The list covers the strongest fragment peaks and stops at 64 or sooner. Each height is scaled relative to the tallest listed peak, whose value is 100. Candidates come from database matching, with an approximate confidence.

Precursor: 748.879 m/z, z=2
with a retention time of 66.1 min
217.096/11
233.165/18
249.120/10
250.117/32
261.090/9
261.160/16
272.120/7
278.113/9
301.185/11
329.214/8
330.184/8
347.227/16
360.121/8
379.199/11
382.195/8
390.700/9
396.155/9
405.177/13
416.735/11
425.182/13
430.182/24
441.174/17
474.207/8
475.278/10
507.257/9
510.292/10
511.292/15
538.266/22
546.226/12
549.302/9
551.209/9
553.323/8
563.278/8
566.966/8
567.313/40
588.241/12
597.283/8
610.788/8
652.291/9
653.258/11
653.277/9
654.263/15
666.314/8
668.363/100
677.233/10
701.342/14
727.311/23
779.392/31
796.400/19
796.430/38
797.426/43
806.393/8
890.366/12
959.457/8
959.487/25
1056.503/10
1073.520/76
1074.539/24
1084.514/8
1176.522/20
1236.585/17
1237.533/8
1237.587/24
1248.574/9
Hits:
1. IFYNYQTGYLSK (99%)
Formula: C72H101N15O20
Calculated mass: 1495.7347 Da
Explained intensity: 53%
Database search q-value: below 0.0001
From protein: Intermediate cleaving peptidase 55 (icp55, Q10439)
Location: 187-198
Order not fixed by the main ion series: I1-F2, L10-K12
Explained peaks: a2 (233.165), internal YN-CO (250.117), b2 (261.160), internal YN (278.113), y3-H2O (329.214), y3 (347.227), internal FYN (425.182), internal YNY (441.174), y4 (510.292), b4 (538.266), y5-H2O (549.302), y5 (567.313), internal FYNY (588.241), y6 (668.363), b5 (701.342), y7-NH3 (779.392), y7 (796.430), y8 (959.487), y9-NH3 (1056.503), y9 (1073.520), y10 (1236.585), y10 13C (1237.587)

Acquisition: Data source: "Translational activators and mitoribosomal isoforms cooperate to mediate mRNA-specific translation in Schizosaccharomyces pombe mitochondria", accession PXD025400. The sample is from Schizosaccharomyces pombe 927. Sample conditions: material: mitochondria; extract: anti-cMyc immunoprecipitate. Proteins were proteolysed with trypsin. Mass spectrometer used: timsTOF Pro.